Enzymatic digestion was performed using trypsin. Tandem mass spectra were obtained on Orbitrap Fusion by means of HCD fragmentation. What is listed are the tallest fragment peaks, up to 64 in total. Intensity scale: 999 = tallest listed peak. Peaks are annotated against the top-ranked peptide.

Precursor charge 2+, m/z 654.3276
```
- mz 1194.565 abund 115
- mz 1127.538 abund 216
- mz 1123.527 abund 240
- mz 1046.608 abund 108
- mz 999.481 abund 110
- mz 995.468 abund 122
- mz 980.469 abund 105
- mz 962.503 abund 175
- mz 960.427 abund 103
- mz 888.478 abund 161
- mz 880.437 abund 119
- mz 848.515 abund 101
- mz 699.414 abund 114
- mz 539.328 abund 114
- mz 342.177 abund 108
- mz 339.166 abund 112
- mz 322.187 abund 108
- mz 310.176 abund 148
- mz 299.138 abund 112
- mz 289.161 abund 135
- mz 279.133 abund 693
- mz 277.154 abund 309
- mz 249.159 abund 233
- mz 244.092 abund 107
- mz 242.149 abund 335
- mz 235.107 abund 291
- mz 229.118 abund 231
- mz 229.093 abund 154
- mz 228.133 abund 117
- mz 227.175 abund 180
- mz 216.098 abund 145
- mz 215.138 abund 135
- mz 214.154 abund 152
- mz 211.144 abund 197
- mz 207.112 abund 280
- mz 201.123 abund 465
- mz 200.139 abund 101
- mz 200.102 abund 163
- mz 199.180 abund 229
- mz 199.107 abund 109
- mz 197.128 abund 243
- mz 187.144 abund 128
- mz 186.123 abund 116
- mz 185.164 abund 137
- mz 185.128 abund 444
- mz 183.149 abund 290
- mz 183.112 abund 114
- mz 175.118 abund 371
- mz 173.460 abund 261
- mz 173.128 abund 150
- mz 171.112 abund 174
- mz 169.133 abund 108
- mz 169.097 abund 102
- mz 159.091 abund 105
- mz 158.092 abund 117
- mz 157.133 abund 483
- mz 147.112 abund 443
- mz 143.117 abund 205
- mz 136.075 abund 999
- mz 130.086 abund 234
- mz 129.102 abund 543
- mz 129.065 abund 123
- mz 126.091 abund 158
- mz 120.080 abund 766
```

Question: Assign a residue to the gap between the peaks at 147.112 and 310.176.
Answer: The spacing of 163.064 matches tyrosine (Y), whose residue mass is 163.063.

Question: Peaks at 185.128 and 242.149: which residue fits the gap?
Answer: The gap comes to 57.021. The residue that fits is glycine (G), residue mass 57.021.

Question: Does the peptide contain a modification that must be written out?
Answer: No, none.

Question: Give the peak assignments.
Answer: 147.112 [y1], 310.176 [y2], 880.437 [y7], 995.468 [y8], 1123.527 [y10], 1194.565 [y11], 185.128 [b2], 242.149 [b3], 129.102 [y1-H2O], 130.086 [y1-NH3], 980.469 [b10-H2O], 157.133 [a2], 214.154 [a3], 200.102 [int. AGA], 244.092 [int. GAD], 136.075 [immonium Y]

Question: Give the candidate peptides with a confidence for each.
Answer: LAGADNLDDLYK (confidence 99%)

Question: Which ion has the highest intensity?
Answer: The m/z 136.075 peak is immonium Y, meaning the immonium ion of tyrosine.

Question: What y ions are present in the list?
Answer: y1, y2, y7, y8, y10 and y11.

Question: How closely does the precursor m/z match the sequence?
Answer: That is an error of +0.1 ppm, since the calculated m/z is 654.3275.